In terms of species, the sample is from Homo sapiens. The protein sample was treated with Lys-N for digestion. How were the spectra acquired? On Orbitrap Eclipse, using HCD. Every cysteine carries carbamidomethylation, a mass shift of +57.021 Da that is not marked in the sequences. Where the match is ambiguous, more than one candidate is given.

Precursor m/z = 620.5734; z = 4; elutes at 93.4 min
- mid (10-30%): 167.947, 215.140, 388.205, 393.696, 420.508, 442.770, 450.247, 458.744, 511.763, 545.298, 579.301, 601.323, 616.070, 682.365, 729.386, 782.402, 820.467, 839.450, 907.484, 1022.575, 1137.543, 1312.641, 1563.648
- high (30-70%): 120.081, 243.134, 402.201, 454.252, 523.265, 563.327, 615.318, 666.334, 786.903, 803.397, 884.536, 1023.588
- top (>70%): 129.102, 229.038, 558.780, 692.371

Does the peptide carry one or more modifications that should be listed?
The answer is no.

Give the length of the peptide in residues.
The peptide has 21 residues.

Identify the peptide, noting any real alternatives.
1) RAFGFSHLEALLDDSKELQRF [near certain]

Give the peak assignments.
ion	m/z
y3	450.247
y4	563.327
y5	692.371
y6	820.467
y7	907.484
y7++	454.252
y8++	511.763
y9	1137.543
y11++	682.365
y13++	782.402
b5	579.301
b6	666.334
b7	803.397
b7++	402.201
b8++	458.744
b9++	523.265
b10++	558.780
b11++	615.318
b13++	729.386
b14++	786.903
precursor-H2O++++	616.070
internal-LE-CO	215.140
internal-LE	243.134
F immonium	120.081

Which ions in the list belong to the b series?
b5, b6, b7, b8, b9, b10, b11, b13 and b14.

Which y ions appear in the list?
y3, y4, y5, y6, y7, y8, y9, y11 and y13.

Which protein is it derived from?
Ubiquitin thioesterase OTUB1 (OTUB1, Q96FW1), residues 94 to 114.

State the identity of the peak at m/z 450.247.
m/z 450.247: y3, the last 3 residues (QRF), charge 1+.